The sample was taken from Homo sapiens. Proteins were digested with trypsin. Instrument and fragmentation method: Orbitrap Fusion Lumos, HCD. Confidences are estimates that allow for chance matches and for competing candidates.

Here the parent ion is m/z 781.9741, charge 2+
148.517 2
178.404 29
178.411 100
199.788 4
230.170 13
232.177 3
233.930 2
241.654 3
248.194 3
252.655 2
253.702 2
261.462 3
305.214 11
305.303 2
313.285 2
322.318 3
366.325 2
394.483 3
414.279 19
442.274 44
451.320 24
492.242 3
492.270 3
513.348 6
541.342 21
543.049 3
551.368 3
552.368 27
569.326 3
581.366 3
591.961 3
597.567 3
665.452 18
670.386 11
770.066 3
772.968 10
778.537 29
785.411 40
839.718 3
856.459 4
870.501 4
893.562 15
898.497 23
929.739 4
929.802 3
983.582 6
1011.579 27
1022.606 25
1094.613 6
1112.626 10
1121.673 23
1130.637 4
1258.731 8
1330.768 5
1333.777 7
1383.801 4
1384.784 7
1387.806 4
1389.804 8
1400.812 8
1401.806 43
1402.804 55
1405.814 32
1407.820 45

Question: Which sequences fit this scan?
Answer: (tmtpro)-HVEDLLTK(tmtpro) (99%)

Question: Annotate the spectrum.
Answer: 305.21 = cleaved tag, 414.28 = a1, 442.27 = b1, 451.32 = y1, 513.35 = a2, 541.34 = b2, 552.37 = y2, 665.45 = y3, 670.39 = b3, 772.97 = p-18^2, 778.54 = y4, 785.41 = b4, 870.50 = a5, 893.56 = y5, 898.50 = b5, 983.58 = a6, 1011.58 = b6, 1022.61 = y6, 1094.61 = b7-18, 1112.63 = b7, 1121.67 = y7

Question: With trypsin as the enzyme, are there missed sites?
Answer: Zero.

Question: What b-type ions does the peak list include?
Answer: b1, b2, b3, b4, b5, b6 and b7.

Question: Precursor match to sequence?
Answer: The calculated m/z is 781.9735, so the error is +0.7 ppm.

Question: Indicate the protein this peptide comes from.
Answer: Nucleoprotein TPR (TPR, P12270), residues 253 to 260.